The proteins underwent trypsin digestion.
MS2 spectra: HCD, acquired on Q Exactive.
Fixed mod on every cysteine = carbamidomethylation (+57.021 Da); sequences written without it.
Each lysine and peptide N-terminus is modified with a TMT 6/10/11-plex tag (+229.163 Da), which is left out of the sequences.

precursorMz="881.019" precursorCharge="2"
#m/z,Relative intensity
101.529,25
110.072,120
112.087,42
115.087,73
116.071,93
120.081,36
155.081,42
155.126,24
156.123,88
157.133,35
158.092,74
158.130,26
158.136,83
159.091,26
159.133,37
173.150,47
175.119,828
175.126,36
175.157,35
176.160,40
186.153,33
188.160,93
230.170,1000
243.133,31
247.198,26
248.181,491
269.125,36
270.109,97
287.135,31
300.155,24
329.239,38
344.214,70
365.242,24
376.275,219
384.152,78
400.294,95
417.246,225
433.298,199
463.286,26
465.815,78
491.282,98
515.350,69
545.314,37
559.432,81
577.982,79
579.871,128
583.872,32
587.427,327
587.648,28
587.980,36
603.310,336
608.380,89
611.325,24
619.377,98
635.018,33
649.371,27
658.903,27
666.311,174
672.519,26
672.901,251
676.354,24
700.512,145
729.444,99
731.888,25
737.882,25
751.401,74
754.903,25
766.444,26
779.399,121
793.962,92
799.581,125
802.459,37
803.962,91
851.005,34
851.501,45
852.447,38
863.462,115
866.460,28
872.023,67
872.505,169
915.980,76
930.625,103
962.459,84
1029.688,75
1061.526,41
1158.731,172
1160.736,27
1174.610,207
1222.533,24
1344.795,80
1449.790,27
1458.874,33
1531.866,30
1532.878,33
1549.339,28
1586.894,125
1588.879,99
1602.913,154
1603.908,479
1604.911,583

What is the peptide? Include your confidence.
1. KLVMVEGELER | 99%

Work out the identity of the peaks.
ion	m/z
y1	175.119
y3	417.246
y5	603.310
y8	962.459
y9	1061.526
y10	1174.610
b1	587.427
b2	700.512
b3	799.581
b4	930.625
b5	1029.688
b5++	515.350
b6	1158.731
b6++	579.871
b7++	608.380
b8	1344.795
b8++	672.901
b9++	729.444
b10++	793.962
y1-NH3	158.092
y2-NH3	287.135
a1	559.432
a2	672.519
p-H2O++	872.023
p-NH3++	872.505
internal GEL	300.155
imm. R-NH3	112.087
intact tag	230.170

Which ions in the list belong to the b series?
b1, b2, b3, b4, b5, b6, b7, b8, b9 and b10.